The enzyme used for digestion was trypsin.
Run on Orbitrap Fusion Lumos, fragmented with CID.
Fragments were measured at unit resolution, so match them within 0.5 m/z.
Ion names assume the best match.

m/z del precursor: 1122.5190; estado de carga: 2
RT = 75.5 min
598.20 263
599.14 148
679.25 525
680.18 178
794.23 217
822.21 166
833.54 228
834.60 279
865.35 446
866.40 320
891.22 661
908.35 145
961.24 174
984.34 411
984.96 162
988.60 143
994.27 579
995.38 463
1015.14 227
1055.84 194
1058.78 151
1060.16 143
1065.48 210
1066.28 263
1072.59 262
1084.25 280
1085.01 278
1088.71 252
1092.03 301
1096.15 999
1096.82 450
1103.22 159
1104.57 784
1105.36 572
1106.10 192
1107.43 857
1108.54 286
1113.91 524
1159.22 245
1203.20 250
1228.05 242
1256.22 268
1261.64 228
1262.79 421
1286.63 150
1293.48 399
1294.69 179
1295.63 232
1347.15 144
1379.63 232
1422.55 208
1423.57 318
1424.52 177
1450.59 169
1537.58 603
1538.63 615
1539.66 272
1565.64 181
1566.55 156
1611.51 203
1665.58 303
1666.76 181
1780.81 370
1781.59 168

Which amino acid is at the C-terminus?
Arginine (R)

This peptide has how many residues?
It has 19 residues.

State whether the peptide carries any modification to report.
None to report.

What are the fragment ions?
679.25 = y5; 680.18 = y5 13C; 794.23 = y6 or a7; 822.21 = b7; 833.54 = y14 2+; 865.35 = y7; 866.40 = y7 13C; 891.22 = y15 2+; 984.34 = y17 2+; 994.27 = y8; 995.38 = y8 13C; 1065.48 = y18 2+; 1107.43 = y9; 1108.54 = y9 13C; 1293.48 = y11; 1422.55 = y12; 1450.59 = b13; 1537.58 = y13; 1538.63 = y13 13C; 1565.64 = b14; 1566.55 = b14 13C; 1665.58 = y14; 1666.76 = y14 13C; 1780.81 = y15

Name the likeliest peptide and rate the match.
NYGEDKDESVIEADVEYLR (0.99)

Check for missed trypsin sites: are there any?
1 altogether: after K6.